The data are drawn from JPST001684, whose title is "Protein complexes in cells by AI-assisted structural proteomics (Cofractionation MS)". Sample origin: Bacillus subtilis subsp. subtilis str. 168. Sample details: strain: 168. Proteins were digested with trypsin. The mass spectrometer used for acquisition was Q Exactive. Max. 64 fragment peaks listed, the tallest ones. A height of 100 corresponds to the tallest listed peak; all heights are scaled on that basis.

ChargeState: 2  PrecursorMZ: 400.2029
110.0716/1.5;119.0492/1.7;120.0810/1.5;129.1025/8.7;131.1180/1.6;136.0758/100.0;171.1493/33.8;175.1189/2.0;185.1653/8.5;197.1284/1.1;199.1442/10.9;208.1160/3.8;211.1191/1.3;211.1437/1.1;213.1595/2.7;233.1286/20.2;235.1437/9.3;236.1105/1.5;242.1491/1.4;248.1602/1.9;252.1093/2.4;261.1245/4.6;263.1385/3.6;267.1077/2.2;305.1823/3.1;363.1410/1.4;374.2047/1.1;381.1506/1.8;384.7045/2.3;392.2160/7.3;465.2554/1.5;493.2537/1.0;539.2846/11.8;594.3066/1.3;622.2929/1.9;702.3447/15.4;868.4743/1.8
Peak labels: 248.1602 -> y2, 305.1823 -> y3, 392.2160 -> y4, 539.2846 -> y5, 702.3447 -> y6, 261.1245 -> b2, 129.1025 -> y1-H2O, 374.2047 -> y4-H2O, 233.1286 -> a2, 120.0810 -> F immonium, 136.0758 -> Y immonium
Hits:
1. PYFSGTK 99%
Chemical formula: C38H54N8O11
Monoisotopic mass: 798.3912 Da
Precursor error: +0.1 ppm
Backbone bonds with an ion: 5 of 6
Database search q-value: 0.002
Source protein: Glycerol kinase (glpK, P18157)
Organism: Bacillus subtilis
Precursor neutral mass: 798.391 Da
Specificity: one end was not made by the enzyme
Order taken from the database: T6-K7